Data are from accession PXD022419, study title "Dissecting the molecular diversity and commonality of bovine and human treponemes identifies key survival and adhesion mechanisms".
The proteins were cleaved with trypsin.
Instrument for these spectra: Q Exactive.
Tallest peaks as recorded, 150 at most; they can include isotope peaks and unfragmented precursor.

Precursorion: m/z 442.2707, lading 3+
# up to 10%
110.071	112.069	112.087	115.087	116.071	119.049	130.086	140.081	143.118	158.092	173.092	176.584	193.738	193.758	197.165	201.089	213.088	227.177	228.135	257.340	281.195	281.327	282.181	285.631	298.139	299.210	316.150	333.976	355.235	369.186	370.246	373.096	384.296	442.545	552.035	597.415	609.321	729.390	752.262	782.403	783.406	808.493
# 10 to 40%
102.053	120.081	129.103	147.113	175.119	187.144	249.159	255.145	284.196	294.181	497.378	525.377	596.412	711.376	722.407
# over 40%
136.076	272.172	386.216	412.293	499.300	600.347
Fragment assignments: 175.119 -> y1+, 272.172 -> y2+, 386.216 -> y3+, 499.300 -> y4+, 600.347 -> y5+, 729.390 -> y6+, 299.210 -> b3+, 412.293 -> b4+, 525.377 -> b5+, 596.412 -> b6+, 158.092 -> y1-NH3+, 255.145 -> y2-NH3+, 369.186 -> y3-NH3+, 711.376 -> y6-H2O+, 281.195 -> b3-H2O+, 282.181 -> b3-NH3+, 808.493 -> b8-H2O+, 384.296 -> a4+, 173.092 -> int AE-CO, 201.089 -> int AE, 227.177 -> int LL, 228.135 -> int LN, 284.196 -> int GLL, 112.087 -> Imm-R-NH3, 597.415 -> b6+ iso1
What it could be:
1. KGLLLAETLNPR	0.99
Elemental formula: C59H105N17O17; Precursor error: +2.1 ppm; Bond coverage: 9 of 11; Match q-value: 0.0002; Protein: TPR protein (TPE_2785, S5ZRD0); Position in protein: 118-129; Precursor neutral mass: 1323.790 Da